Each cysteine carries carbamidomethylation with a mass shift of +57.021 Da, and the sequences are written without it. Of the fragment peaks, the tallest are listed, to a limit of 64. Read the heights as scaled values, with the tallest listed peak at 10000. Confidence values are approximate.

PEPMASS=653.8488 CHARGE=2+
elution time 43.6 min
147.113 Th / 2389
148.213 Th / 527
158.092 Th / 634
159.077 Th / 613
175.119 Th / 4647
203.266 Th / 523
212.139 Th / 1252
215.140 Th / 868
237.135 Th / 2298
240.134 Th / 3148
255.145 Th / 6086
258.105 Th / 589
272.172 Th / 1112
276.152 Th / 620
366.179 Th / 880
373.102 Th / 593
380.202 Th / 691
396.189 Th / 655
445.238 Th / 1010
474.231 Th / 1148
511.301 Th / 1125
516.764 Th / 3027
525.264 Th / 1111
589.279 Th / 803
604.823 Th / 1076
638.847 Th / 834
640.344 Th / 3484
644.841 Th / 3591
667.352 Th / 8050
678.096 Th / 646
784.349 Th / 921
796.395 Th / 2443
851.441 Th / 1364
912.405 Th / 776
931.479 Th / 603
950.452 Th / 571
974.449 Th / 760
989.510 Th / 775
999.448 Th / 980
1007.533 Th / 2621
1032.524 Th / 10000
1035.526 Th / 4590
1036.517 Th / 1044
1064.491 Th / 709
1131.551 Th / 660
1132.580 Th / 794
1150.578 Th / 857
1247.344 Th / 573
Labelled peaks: 175.119 y1 +R, 272.172 y2 +P, 667.352 y7, 796.395 y8 +E, 159.077 b2 +AS, 511.301 b5 +VPR, 640.344 b6 +E, 851.441 b9 +PGG, 1035.526 b11 +PS, 1132.580 b12 +P, 158.092 y1-NH3, 255.145 y2-NH3, 1032.524 y10-NH3, 516.764 y10-NH3^2, 240.134 b3-H2O, 1007.533 a11, 644.841 precursor-H2O^2, 396.189 PGGPS internal
Suggested sequence: ASVPREPGGPSPR - 0.99
Mods: none; Molecular formula: C55H91N19O18; Theoretical neutral mass: 1305.6789 Da; Intensity explained: 68%; Species: Homo sapiens

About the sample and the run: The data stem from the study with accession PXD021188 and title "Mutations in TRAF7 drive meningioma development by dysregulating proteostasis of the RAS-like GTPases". This one is from Homo sapiens. Tryptic digests of meningeal cells; about 3 µg peptides on an Ultimate 3000 RSLCnano with in-house C18 column and 140 min gradient, coupled to a Q Exactive HF; data-dependent top-16 acquisition, positive mode, HCD. Experimental condition: material: primary meningeal cells; extract: tryptic digest, total proteome. Proteins were subjected to digestion with trypsin. The instrument in this experiment was Q Exactive HF.